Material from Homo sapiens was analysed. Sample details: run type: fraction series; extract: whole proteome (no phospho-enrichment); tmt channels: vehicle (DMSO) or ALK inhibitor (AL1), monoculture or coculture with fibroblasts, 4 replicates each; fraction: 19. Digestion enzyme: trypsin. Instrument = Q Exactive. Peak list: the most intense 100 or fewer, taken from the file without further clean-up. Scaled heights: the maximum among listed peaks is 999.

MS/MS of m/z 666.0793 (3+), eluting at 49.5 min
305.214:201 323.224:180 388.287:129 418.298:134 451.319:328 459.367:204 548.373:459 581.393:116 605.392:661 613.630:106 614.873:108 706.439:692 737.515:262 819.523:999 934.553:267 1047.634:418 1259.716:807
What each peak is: 451.32 = y1 +K[TMTpro] | 548.37 = y2 +P | 605.39 = y3 +G | 706.44 = y4 +T | 819.52 = y5 +I | 934.55 = y6 +D | 1047.63 = y7 +I | 1259.72 = y9 +PD | 737.52 = b1 +[TMTpro]-K[TMTpro] | 305.21 = whole tag
Candidate sequences:
- [TMTpro]-K[TMTpro]PDIDITGPK[TMTpro] [99%]
Modified residues: a TMTpro tag on the N-terminus, a TMTpro tag on K1 and a TMTpro tag on K10
Elemental formula: C72[13C]21H157N15[15N]6O25
Share of listed intensity explained: 84%
Bonds covered: 8 of 9
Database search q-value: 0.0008
Neutral mass: 1995.216 Da
Residues whose order the peaks leave open: P2-D3